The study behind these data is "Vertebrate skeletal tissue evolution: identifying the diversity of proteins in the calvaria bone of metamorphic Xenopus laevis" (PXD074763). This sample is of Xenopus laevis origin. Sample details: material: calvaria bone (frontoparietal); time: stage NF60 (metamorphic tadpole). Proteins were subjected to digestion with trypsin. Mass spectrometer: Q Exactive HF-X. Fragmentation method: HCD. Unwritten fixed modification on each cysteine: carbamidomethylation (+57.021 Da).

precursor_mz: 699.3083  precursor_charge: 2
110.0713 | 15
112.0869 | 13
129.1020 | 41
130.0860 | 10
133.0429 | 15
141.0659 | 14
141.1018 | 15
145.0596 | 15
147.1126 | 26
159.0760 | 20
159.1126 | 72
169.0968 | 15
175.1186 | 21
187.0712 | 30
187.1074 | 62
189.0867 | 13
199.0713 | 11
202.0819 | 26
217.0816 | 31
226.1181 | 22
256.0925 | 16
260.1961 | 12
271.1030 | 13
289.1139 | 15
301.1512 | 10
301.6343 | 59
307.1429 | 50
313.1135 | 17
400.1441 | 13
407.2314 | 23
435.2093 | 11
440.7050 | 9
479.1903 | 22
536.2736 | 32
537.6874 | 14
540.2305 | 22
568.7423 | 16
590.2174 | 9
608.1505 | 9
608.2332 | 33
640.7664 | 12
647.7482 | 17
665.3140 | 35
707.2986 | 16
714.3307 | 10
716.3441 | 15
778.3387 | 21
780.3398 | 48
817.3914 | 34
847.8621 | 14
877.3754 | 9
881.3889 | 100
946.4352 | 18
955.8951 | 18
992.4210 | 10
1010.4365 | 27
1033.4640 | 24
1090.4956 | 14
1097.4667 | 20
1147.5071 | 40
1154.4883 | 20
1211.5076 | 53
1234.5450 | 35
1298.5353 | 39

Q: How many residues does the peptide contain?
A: 13 residues long.

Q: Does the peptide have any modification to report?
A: Yes. To be listed: oxidation on M11.

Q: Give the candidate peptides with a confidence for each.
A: VSGGSETDEEM[Oxidation]LK - 99%

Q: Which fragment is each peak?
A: y1 (147.1126) | y2 (260.1961) | y3 (407.2314) | y4 (536.2736) | y5 (665.3140) | y6 (780.3398) | y7 (881.3889) | y8 (1010.4365) | y9 (1097.4667) | y10 (1154.4883) | y11 (1211.5076) | y12 (1298.5353) | b2 (187.1074) | b4 (301.1512) | y1-H2O (129.1020) | y1-NH3 (130.0860) | y6-CH4SO (716.3441) | y7-CH4SO (817.3914) | y8-CH4SO (946.4352) | y8-H2O (992.4210) | y9-CH4SO (1033.4640) | y9-H2O²⁺ (540.2305) | y10-H2O²⁺ (568.7423) | y11-CH4SO (1147.5071) | y12-CH4SO (1234.5450) | y12-H2O²⁺ (640.7664) | b2-H2O (169.0968) | b3-H2O (226.1181) | a2 (159.1126) | internal-SG (145.0596) | internal-SE-CO (189.0867) | internal-SE-H2O (199.0713) | internal-SGG (202.0819) | internal-SE (217.0816) | internal-SGGS (289.1139)

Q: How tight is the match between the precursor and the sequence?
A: That is an error of -0.5 ppm, since the calculated m/z is 699.3087.